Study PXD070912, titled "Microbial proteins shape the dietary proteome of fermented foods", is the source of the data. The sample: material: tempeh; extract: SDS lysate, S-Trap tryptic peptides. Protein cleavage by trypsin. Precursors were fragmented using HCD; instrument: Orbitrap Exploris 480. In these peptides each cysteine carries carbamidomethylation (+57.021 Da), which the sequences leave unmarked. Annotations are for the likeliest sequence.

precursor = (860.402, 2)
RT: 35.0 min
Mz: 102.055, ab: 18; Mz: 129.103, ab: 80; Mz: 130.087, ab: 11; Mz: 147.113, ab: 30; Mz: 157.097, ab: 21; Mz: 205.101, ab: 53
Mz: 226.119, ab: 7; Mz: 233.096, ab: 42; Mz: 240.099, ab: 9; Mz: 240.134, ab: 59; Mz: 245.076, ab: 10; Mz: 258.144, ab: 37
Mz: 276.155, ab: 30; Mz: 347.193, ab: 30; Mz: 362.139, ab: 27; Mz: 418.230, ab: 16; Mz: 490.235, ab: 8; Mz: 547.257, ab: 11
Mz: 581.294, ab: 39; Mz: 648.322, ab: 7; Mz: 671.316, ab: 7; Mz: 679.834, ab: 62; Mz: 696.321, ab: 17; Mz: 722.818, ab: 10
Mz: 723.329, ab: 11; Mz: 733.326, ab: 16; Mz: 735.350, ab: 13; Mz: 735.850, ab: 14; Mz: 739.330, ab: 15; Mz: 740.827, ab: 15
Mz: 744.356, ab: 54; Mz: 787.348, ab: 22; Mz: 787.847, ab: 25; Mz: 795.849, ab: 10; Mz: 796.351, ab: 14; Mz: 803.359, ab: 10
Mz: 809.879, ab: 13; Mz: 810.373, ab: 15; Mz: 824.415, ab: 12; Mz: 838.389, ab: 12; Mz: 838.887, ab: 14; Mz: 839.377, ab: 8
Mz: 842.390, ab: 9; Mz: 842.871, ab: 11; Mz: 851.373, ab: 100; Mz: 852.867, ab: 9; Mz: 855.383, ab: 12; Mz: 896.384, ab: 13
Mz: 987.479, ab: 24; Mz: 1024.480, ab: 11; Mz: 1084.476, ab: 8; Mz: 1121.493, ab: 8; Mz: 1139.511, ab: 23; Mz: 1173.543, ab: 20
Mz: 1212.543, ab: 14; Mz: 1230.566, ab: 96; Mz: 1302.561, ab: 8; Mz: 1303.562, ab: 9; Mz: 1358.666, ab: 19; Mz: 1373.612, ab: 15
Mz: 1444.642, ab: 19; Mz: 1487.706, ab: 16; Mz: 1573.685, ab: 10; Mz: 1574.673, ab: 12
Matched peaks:
102.055	immonium E
129.103	y1-H2O
130.087	y1-NH3
147.113	y1
205.101	a2
233.096	b2
258.144	y2-H2O
276.155	y2
347.193	y3
362.139	b3
418.230	y4
490.235	b4
547.257	b5
581.294	y5
671.316	y12-NH3²⁺
679.834	y12²⁺
696.321	y6
722.818	b13²⁺
733.326	b7
735.350	y13-H2O²⁺
735.850	y13-H2O²⁺ iso1
744.356	y13²⁺
787.348	b14²⁺
787.847	b14²⁺ iso1
809.879	y14²⁺
810.373	y14²⁺ iso1
824.415	y7
896.384	b8
987.479	y8
1024.480	b9
1121.493	b10-H2O
1139.511	b10
1173.543	y10
1230.566	y11
1302.561	b11
1303.562	b11 iso1
1358.666	y12
1373.612	b12
1444.642	b13
1487.706	y13
1573.685	b14
Candidates:
  TMEKGGEYKDYAAEK | 0.99
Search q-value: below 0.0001